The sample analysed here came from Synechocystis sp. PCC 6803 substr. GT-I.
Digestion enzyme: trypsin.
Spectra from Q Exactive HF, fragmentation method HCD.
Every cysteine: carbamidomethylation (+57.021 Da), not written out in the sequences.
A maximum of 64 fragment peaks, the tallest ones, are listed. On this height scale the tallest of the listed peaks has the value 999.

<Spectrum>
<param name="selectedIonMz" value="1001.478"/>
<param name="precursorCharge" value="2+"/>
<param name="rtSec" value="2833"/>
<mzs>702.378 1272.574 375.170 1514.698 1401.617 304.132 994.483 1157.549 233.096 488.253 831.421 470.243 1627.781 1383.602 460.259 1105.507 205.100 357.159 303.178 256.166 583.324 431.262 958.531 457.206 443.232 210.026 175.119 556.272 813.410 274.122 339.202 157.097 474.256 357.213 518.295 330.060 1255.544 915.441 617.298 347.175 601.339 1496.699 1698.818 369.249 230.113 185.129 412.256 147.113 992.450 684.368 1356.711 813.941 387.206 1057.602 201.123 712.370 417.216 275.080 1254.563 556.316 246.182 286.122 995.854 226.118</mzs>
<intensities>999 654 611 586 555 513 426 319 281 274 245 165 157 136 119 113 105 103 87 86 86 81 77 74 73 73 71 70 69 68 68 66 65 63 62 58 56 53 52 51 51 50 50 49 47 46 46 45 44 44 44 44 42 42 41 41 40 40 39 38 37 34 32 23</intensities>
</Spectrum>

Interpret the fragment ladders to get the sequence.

The neutral mass is 2000.941 Da for the 2+ precursor at m/z 1001.478.

Reading the y ions from the C-terminus, with water plus a proton (19.018) as the start:
y1 147.113: +128.095 = K
y2 246.182: +99.069 = V
y4 431.262: +185.080 = a gap (could be A + N, or G + Q, in either order)
y5 518.295: +87.033 = S
y7 702.378: +184.083 = a gap (could be P + S, in either order)
y8 831.421: +129.043 = E
y9 994.483: +163.062 = Y
y10 1157.549: +163.066 = Y
y11 1272.574: +115.025 = maybe D
y12 1401.617: +129.043 = E
y13 1514.698: +113.081 = L/I
y14 1627.781: +113.083 = L/I
y15 1698.818: +71.037 = A
How far from the last y ion to MH+? 303.13 = a gap (could be M(+15.99) + R, in either order)

Series: b; read from: N-terminus; start: a proton (1.007):
b2 233.096: +232.089 = a gap (could be M + T, in either order)
b3 304.132: +71.036 = A
b4 375.170: +71.038 = A
b5 488.253: +113.083 = L/I
b6 601.339: +113.086 = L/I

So far the sequence reads [232.089]AALLE[115.025]YYE[184.083]S[185.080]VK, with masses in place of the unread parts. L = Leu or Ile.

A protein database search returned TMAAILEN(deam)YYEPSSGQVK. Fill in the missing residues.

TM weighs 232.088, for the gap of 232.089.
N(deam) weighs 115.027, for the gap of 115.025.
PS weighs 184.085, for the gap of 184.083.
GQ weighs 185.080, for the gap of 185.080.
Whole peptide: calculated 2000.940 Da, measured 2000.941.

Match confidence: 99%
Ions assigned: 147.113 (y1 +K), 246.182 (y2 +V), 431.262 (y4 +GQ), 518.295 (y5 +S), 702.378 (y7 +PS), 831.421 (y8 +E), 994.483 (y9 +Y), 1157.549 (y10 +Y), 1272.574 (y11 +N(deam)), 1401.617 (y12 +E), 1514.698 (y13 +L), 1627.781 (y14 +I), 1698.818 (y15 +A), 233.096 (b2 +TM), 304.132 (b3 +A), 375.170 (b4 +A), 488.253 (b5 +I), 601.339 (b6 +L), 357.213 (y3-NH3), 684.368 (y7-H2O), 813.410 (y8-H2O), 1254.563 (y11-H2O), 1255.544 (y11-NH3), 1383.602 (y12-H2O), 1496.699 (y13-H2O), 286.122 (b3-H2O), 357.159 (b4-H2O), 470.243 (b5-H2O), 583.324 (b6-H2O), 712.370 (b7-H2O), 205.100 (a2), 347.175 (a4), 460.259 (a5), 185.129 (internal AI), 256.166 (internal AAI), 274.122 (internal MAA), 369.249 (internal AAIL), 387.206 (internal MAAI), 457.206 (internal PSSGQ), 556.272 (internal PSSGQV)